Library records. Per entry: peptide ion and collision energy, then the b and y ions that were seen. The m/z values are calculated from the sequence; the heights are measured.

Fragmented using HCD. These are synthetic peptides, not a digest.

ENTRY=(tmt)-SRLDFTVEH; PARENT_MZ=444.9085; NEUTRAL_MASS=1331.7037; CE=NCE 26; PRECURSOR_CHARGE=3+
m/e|relative abundance|annotation
156.08|44.0|y1
237.16|1.0|b2^2
285.12|3.0|y2
351.21|25.0|b4^2
384.19|2.0|y3
424.75|2.0|b5^2
475.27|13.0|b6^2
485.24|2.0|y4
524.80|19.0|b7^2
586.39|1.0|b3
589.32|100.0|b8^2
632.30|5.0|y5
949.53|3.0|b6
1048.60|2.0|b7
//

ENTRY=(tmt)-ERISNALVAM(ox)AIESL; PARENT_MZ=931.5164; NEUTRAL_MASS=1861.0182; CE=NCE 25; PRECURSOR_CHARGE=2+
m/e|relative abundance|annotation
132.10|4.0|y1
219.13|7.0|y2
348.18|6.0|y3
359.21|4.0|b1
461.26|3.0|y4
507.30|2.0|b7^2
515.31|2.0|b2
532.30|3.0|y5
556.83|8.0|b8^2
592.35|13.0|b9^2
665.87|32.0|b10^2
679.33|3.0|y6
701.39|67.0|b11^2
715.43|2.0|b4
750.37|5.0|y7
757.93|67.0|b12^2
822.45|88.0|b13^2
829.47|2.0|b5
849.44|3.0|y8
865.97|44.0|b14^2
900.51|100.0|b6
1013.59|8.0|b7
1112.66|20.0|b8
1183.70|8.0|b9
1330.73|5.0|b10
1401.77|3.0|b11
1514.86|2.0|b12
//

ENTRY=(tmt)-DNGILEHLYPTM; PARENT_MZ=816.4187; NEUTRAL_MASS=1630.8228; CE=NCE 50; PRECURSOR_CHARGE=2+
m/e|relative abundance|annotation
150.06|8.0|y1
251.11|19.0|y2
345.20|24.0|b1
348.16|6.0|y3
459.24|20.0|b2
504.77|2.0|b7^2
516.26|100.0|b3
629.35|93.0|b4
742.43|40.0|b5
871.47|25.0|b6
//